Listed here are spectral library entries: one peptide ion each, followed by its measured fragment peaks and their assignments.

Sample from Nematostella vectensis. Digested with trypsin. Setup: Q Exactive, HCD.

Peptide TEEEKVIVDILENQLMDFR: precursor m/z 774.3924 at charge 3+
175.119 14.9 (y1),
185.166 2.9 (internal-VI-CO),
199.180 4.8,
201.124 6.1 (internal-DI-CO),
203.102 16.4 (a2),
213.159 3.8 (internal-VI),
214.155 19.3 (internal-QL-CO),
215.138 5.3 (internal-LE-CO),
226.083 11.8,
229.117 14.0 (internal-DI),
231.097 21.0 (b2),
242.150 3.8 (internal-QL),
243.110 7.3 (internal-NQ),
243.133 10.5 (internal-LE),
252.847 5.5,
252.871 4.5,
259.092 4.9 (internal-EE),
292.941 3.1,
322.148 3.1,
322.187 100.0 (y2),
328.188 4.9 (internal-IVD),
354.140 6.2,
357.176 4.4 (internal-LEN),
417.177 3.3,
437.215 27.1 (y3),
480.236 3.3,
485.233 3.3 (internal-LENQ),
489.182 5.2 (b4),
522.265 22.8 (b9++),
568.255 47.2 (y4),
578.807 6.5 (b10++),
617.275 5.9 (b5),
663.335 3.7,
681.338 55.1 (y5),
716.347 24.6 (b6),
792.364 4.2 (y6-NH3),
809.397 16.3 (y6),
813.436 12.6,
820.922 7.2 (b14++),
829.434 31.3 (b7),
907.427 4.3,
923.440 58.8 (y7),
928.497 24.7 (b8),
929.512 5.6,
944.458 4.3,
1034.474 6.0 (y8-H2O),
1035.461 20.8 (y8-NH3),
1043.528 57.3 (b9),
1052.482 53.4 (y8),
1057.542 4.3,
1138.582 4.9,
1156.605 31.2 (b10),
1165.565 18.4 (y9),
1307.718 4.5,
2056.249 4.0
Confidence in the match: firm, 99%

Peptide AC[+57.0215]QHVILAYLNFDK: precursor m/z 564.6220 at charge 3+
120.081 14.5 (imm F),
128.107 7.9,
129.102 100.0 (y1-H2O),
130.086 27.5 (y1-NH3),
136.076 62.9 (imm Y),
147.113 51.5 (y1),
157.097 18.9,
159.092 19.0,
173.128 13.1,
183.112 8.0,
185.165 9.4,
187.108 8.2,
201.123 30.6,
223.107 7.8,
228.133 8.4,
229.118 15.2,
247.107 11.0,
248.160 4.8,
260.197 52.6,
262.140 8.4 (y2),
272.175 4.6,
327.168 15.9,
341.178 11.5,
359.266 21.7,
361.242 4.5,
372.208 12.0,
409.207 9.5 (y3),
460.313 4.5,
472.348 8.7,
497.190 13.8 (b4),
506.222 7.8 (y4-NH3),
523.251 19.9 (y4),
540.244 18.7,
550.227 7.6,
568.247 12.8,
573.398 7.5,
586.390 12.6,
596.261 23.0 (b5),
613.363 13.1,
614.370 15.0,
636.329 17.3 (y5),
681.326 4.5,
700.433 11.0,
701.446 4.4,
707.364 13.6 (b12-NH3++),
709.342 20.1 (b6),
715.869 53.9 (b12++),
724.329 8.4,
733.410 9.3,
736.439 7.8,
788.486 23.4,
799.395 16.0 (y6),
817.492 4.8,
822.431 8.2 (b7),
846.405 9.6,
863.498 21.4,
870.433 17.2 (y7),
893.472 7.7 (b8),
901.565 12.8,
959.402 9.9,
1016.596 11.6,
1072.474 12.5,
1115.483 4.6,
1171.528 4.4
Confidence in the match: firm, 99%

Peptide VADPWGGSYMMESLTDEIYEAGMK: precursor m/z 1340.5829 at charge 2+
256.144 40.7 (internal-PW-CO),
278.152 9.0 (y2),
284.140 53.9 (internal-PW),
286.140 13.8 (b3),
335.174 29.6 (y3),
341.161 19.2 (internal-PWG),
383.193 14.4 (b4),
398.186 17.3,
399.169 9.1 (internal-DPW),
406.211 58.8 (y4),
426.144 8.9,
427.196 8.2,
482.202 9.5,
485.215 8.9 (internal-PWGGS),
535.255 34.3 (y5),
541.277 12.8 (a5),
569.274 18.6 (b5),
626.294 34.2 (b6),
630.264 12.8,
683.316 21.6 (b7),
698.316 70.9 (y6),
703.323 9.7,
752.337 12.3 (b8-H2O),
770.346 25.9 (b8),
779.316 16.8,
797.081 8.5,
811.400 20.3 (y7),
894.341 8.1,
905.485 16.5,
915.395 21.5 (b9-H2O),
933.414 23.2 (b9),
940.440 27.7 (y8),
965.383 8.5,
1039.400 12.9,
1055.465 23.2 (y9),
1064.447 22.2 (b10),
1119.620 12.7,
1156.520 57.3 (y10),
1189.021 16.9 (y21-H2O++),
1189.508 14.7 (y21-NH3++),
1194.637 19.8,
1195.120 57.6,
1196.649 20.8,
1198.019 100.0 (y21++),
1203.632 62.0,
1247.666 13.7,
1269.597 30.1 (y11),
1324.532 12.4 (b12),
1356.635 70.0 (y12),
1361.767 12.0,
1467.679 10.0 (y13-H2O),
1485.679 61.7 (y13),
1610.953 50.8,
1611.951 71.3,
1614.925 9.5,
1616.723 70.3 (y14),
1703.928 10.5,
1747.757 63.6 (y15),
1910.815 36.2 (y16),
1997.881 24.7 (y17),
1998.841 20.6,
2054.891 29.0 (y18),
2055.868 28.0,
2111.903 52.8 (y19)
Confidence in the match: firm, 99%